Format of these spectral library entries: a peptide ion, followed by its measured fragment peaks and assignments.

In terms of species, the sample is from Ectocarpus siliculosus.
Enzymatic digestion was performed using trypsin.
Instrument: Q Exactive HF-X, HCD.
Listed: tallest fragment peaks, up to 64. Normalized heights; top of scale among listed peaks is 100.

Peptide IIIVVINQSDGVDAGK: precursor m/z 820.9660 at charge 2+
120.081 , 43;
129.103 , 91 <y1-H2O>;
136.076 , 80;
147.113 , 28 <y1>;
172.072 , 100;
175.119 , 20;
185.165 , 16;
199.181 , 41 <a2>;
213.160 , 20;
227.176 , 79 <b2>;
240.135 , 37;
249.160 , 28;
257.161 , 17 <y3-H2O>;
277.155 , 18;
283.144 , 28;
285.155 , 17;
312.228 , 16 <IVV internal>;
315.203 , 53;
325.151 , 29;
340.260 , 51 <b3>;
342.177 , 16;
368.192 , 17;
369.190 , 15;
385.218 , 17;
390.198 , 14 <y4>;
396.187 , 27;
413.213 , 17;
425.311 , 19 <IIVV internal>;
429.250 , 21;
439.328 , 32 <b4>;
516.278 , 39;
538.395 , 18 <b5>;
546.291 , 17 <y6>;
582.253 , 24;
612.254 , 18;
615.353 , 17;
660.352 , 18;
686.384 , 29;
695.340 , 15;
712.361 , 14;
724.346 , 41;
748.347 , 19 <y8>;
815.424 , 39;
816.429 , 43;
859.392 , 14;
894.447 , 15;
928.510 , 52;
929.513 , 67;
959.461 , 16;
990.448 , 33 <y10>;
1023.493 , 16;
1041.601 , 26;
1042.598 , 46;
1103.534 , 46 <y11>;
1171.636 , 18;
1202.602 , 26 <y12>;
1203.624 , 22;
1227.655 , 24;
1228.661 , 80;
1299.705 , 24;
1301.677 , 17 <y13>;
1355.724 , 14;
1356.722 , 65;
1366.704 , 13
How sure: high

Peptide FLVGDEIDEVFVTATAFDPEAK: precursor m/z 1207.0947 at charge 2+
218.150 , 17 <y2>;
233.165 , 33 <a2>;
243.134 , 11 <EI internal>;
261.160 , 46 <b2>;
272.125 , 7 <VGD internal>;
298.140 , 7 <PEA internal>;
302.099 , 8 <GDE internal>;
315.204 , 21;
334.140 , 13 <AFD internal>;
401.168 , 11 <VGDE internal>;
415.188 , 9;
444.245 , 100 <y4>;
514.261 , 14 <b5-H2O>;
532.274 , 8 <b5>;
559.271 , 19 <y5>;
562.250 , 8;
616.294 , 7;
633.320 , 7 <a6>;
643.306 , 8 <b6-H2O>;
648.314 , 7;
661.320 , 18 <b6>;
706.339 , 19 <y6>;
717.375 , 8;
758.318 , 11;
774.395 , 8 <b7>;
777.379 , 18 <y7>;
793.387 , 7;
857.396 , 8;
859.439 , 9;
878.424 , 28 <y8>;
889.436 , 9 <b8>;
905.391 , 10;
949.469 , 26 <y9>;
993.517 , 7;
1004.453 , 8;
1010.485 , 10;
1018.477 , 13 <b9>;
1050.510 , 52 <y10>;
1117.541 , 10 <b10>;
1146.604 , 14;
1147.592 , 7;
1149.583 , 33 <y11>;
1151.563 , 7;
1157.562 , 10;
1228.582 , 12;
1245.652 , 11;
1264.605 , 7 <b11>;
1296.651 , 60 <y12>;
1357.629 , 9;
1395.717 , 23 <y13>;
1470.705 , 7;
1473.753 , 8;
1524.752 , 12 <y14>;
1525.735 , 8;
1620.852 , 11;
1621.834 , 10;
1639.788 , 28 <y15>;
1714.759 , 8;
1748.907 , 14;
1752.865 , 12 <y16>;
1768.988 , 9;
1861.889 , 10;
2053.924 , 9;
2054.992 , 10
How sure: high

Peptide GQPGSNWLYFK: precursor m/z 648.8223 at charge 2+
101.072 , 6 <imm(Q)>;
102.056 , 10;
102.092 , 8;
110.072 , 10;
120.081 , 49 <imm(F)>;
123.117 , 54;
129.066 , 19;
129.102 , 31 <y1-H2O>;
130.065 , 8;
130.087 , 12 <y1-NH3>;
136.076 , 59 <imm(Y)>;
141.066 , 11;
143.094 , 8;
145.050 , 7;
147.113 , 23 <y1>;
152.035 , 10;
155.082 , 12;
158.093 , 7 <a2>;
159.092 , 12 <imm(W)>;
166.159 , 11;
169.061 , 44 <b2-NH3>;
175.119 , 15;
183.150 , 8;
184.133 , 7;
185.165 , 8;
186.088 , 46 <b2>;
202.108 , 100;
216.123 , 6;
227.139 , 8;
245.150 , 19;
249.160 , 19;
272.173 , 8;
277.155 , 6 <y2-NH3>;
284.186 , 29;
284.684 , 20;
285.184 , 25;
294.181 , 16 <y2>;
325.723 , 13;
367.260 , 7;
369.189 , 9;
384.736 , 8;
406.753 , 10;
425.775 , 8;
426.275 , 18;
447.793 , 13;
457.245 , 14 <y3>;
485.287 , 24;
516.256 , 8;
526.327 , 12;
526.827 , 22;
542.234 , 7 <PGSNW internal>;
547.283 , 9 <y9-H2O^2>;
548.346 , 17;
556.283 , 54 <y9^2>;
567.365 , 12;
570.331 , 7 <y4>;
655.320 , 8 <PGSNWL internal>;
732.368 , 16;
768.470 , 7;
818.386 , 7;
957.481 , 9 <y7>;
1012.609 , 11;
1014.504 , 18 <y8>;
1111.556 , 33 <y9>
How sure: high